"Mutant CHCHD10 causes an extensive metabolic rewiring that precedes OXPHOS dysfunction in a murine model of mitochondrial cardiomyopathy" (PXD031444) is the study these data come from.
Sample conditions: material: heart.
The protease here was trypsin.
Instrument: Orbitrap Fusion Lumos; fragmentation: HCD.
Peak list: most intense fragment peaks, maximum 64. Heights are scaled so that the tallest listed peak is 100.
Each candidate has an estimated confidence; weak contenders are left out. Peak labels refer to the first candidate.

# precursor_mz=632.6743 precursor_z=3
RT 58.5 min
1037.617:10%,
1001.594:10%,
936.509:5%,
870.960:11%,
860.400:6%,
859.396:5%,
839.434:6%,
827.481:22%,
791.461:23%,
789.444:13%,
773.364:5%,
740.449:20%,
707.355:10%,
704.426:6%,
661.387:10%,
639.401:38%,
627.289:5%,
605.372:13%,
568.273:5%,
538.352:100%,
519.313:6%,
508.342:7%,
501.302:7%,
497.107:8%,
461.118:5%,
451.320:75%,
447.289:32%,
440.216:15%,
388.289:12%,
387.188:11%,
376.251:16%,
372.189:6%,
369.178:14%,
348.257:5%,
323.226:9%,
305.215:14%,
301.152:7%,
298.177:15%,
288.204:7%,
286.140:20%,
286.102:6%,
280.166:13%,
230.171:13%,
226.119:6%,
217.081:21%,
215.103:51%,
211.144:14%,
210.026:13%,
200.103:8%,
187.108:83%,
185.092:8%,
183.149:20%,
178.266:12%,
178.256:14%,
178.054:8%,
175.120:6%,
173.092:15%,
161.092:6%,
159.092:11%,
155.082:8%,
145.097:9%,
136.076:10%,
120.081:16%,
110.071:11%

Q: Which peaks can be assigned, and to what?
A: {"451.320": "y1", "538.352": "y2", "639.401": "y3", "740.449": "y4", "827.481": "y5", "1037.617": "y7", "519.313": "y7^2", "215.103": "b2", "286.140": "b3", "387.188": "b4", "859.396": "b8", "369.178": "b4-H2O", "440.216": "b5-H2O", "568.273": "b6-H2O", "187.108": "a2", "145.097": "internal AT-CO", "155.082": "internal AT-H2O", "173.092": "internal AT", "183.149": "internal PL-CO", "185.092": "internal SP", "200.103": "internal AQ", "211.144": "internal PL", "280.166": "internal SPL-H2O", "298.177": "internal SPL", "301.152": "internal TAQ", "372.189": "internal ATAQ", "159.092": "Imm-W", "305.215": "whole tag", "860.400": "b8 iso1"}

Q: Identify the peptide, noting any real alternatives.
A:
#1 DVATAQWSPLSTTSK(+304.21) - near certain

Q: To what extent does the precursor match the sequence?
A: Calc. m/z 632.6726, error +2.6 ppm.

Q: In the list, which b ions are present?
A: b2, b3, b4 and b8.